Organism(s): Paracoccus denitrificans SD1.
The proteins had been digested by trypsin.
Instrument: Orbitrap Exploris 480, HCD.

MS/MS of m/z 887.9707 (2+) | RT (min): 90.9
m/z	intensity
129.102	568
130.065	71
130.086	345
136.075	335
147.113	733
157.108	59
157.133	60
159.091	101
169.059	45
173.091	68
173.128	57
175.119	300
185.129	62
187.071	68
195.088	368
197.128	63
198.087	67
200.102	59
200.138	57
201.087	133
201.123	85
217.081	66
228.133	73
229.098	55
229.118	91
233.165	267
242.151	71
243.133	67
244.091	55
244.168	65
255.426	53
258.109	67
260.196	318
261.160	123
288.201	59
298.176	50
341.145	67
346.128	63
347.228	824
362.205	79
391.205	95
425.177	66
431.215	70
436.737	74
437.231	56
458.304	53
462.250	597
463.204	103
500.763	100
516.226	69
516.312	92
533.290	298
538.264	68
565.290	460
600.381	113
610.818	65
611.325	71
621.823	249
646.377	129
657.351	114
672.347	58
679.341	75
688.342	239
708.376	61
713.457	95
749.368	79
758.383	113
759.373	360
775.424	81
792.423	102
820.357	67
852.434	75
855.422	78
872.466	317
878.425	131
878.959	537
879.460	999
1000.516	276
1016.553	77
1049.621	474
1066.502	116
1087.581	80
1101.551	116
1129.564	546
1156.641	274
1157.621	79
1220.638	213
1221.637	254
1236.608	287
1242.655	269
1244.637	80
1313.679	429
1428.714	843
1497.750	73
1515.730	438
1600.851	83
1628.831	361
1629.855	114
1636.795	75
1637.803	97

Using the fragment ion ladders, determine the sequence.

Precursor at m/z 887.9707 and 2+, hence neutral mass 1773.927 Da.

From a start of water plus a proton (19.018), the y ions read from the C-terminal end:
y1 147.113: +128.095 = K
y2 260.196: +113.083 = L/I
y3 347.228: +87.032 = S
y(n) 533.290: +186.062 = a gap that could be W, or A + D, or E + G
y(n) 646.377: +113.087 = L/I
y(n) 775.424: +129.047 = E
y(n) 1016.553: +241.129 = a gap that could be L/I + Q
y(n) 1087.581: +71.028 = A
Last y -> MH+ (whole peptide): 687.35 = a gap, left open

b ions in order from the N-terminus, measured from a proton (1.007):
b(n) 391.205: +390.198 = a gap, left open
b(n) 462.250: +71.045 = A
b(n) 688.342: +226.092 = a gap that could be E + P
b(n) 759.373: +71.031 = A
b(n) 872.466: +113.093 = L/I
b(n) 1000.516: +128.050 = Q
b(n) 1129.564: +129.048 = E
b(n) 1242.655: +113.091 = L/I
b(n) 1313.679: +71.024 = A
b(n) 1428.714: +115.035 = D
b(n) 1515.730: +87.016 = S
b(n) 1628.831: +113.101 = L/I
Going from the last b ion to the whole peptide (MH+ minus water): 128.09 = K

Combined: (390.198 Da)A(226.092 Da)ALQELADSLK. These steps give only the mass of each gap. Any L could be I.

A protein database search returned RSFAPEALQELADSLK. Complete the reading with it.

390.198: RSF, 390.202 by calculation
226.092: PE, 226.095 by calculation
Calculated mass 1773.926 Da; observed 1773.927 Da.

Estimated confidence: very high
Annotation: {"precursor-NH3++": 879.46, "b13": 1428.71, "y3": 347.23, "y1": 147.11, "b4": 462.25, "y1-H2O": 129.10, "b10": 1129.56, "precursor-H2O++": 878.96, "b10++": 565.29, "b14": 1515.73, "b12": 1313.68, "b15": 1628.83, "b7": 759.37, "y1-NH3": 130.09, "y2": 260.20, "b8": 872.47, "y5": 533.29, "b9": 1000.52, "b11": 1242.66, "b11++": 621.82, "b6": 688.34, "internal-EA": 201.09, "y6": 646.38, "b12++": 657.35, "b14++": 758.38, "b9++": 500.76, "b3": 391.21, "internal-SL": 201.12, "y15-H2O": 1600.85, "y7": 775.42, "y10": 1087.58, "b14-H2O++": 749.37, "b8-NH3": 855.42, "y9": 1016.55, "b8++": 436.74, "b14-H2O": 1497.75, "internal-LQ": 242.15, "internal-EA-CO": 173.09, "internal-AD": 187.07, "internal-QE": 258.11, "internal-EL": 243.13, "internal-AL": 185.13, "internal-AL-CO": 157.13, "internal-SL-CO": 173.13}